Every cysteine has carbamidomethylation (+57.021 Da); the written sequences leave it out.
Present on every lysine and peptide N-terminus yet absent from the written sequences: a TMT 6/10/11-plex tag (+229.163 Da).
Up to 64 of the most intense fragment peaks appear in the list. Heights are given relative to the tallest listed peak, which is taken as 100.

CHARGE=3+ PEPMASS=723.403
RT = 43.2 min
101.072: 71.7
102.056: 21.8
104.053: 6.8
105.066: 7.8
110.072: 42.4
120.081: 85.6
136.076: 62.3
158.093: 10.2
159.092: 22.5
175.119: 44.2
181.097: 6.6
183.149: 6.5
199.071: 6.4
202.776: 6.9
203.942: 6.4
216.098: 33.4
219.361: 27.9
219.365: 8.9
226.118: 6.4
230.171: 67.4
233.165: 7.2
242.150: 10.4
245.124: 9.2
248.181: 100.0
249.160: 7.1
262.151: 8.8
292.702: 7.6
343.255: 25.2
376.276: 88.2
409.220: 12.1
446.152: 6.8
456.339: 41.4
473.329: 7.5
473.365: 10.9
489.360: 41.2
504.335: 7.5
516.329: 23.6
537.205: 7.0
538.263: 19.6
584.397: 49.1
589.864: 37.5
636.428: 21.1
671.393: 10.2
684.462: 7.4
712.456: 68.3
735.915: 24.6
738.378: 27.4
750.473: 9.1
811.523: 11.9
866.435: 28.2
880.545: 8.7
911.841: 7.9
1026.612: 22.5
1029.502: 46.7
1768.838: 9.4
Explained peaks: 101.072 is Q immonium | 102.056 is E immonium | 120.081 is F immonium | 136.076 is Y immonium | 158.093 is y1-NH3 | 175.119 is y1 | 216.098 is int(SQ) | 230.171 is whole tag | 242.150 is int(LQ) | 245.124 is y2-NH3 | 262.151 is y2 | 343.255 is b1 | 409.220 is y3 | 456.339 is b2 | 538.263 is y4 | 584.397 is b3 | 684.462 is a4 | 712.456 is b4 | 738.378 is y6 | 811.523 is b5 | 866.435 is y7 | 880.545 is b6-H2O | 1026.612 is b7 | 1029.502 is y8
Call: LLQQVSQIYQSIEFSR, almost certain
Modified residues: only the fixed ones | Formula: C95[13C]4H159N24[15N]O29 | Explained intensity: 57% | Bonds covered: 13 of 15 | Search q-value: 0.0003 | From protein: Eukaryotic translation initiation factor 3 subunit A (EIF3A, Q14152) | Protein positions: 439-454 | Taxon: Homo sapiens

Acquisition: Sample from Homo sapiens. Enzyme: trypsin. Fragmentation used: HCD.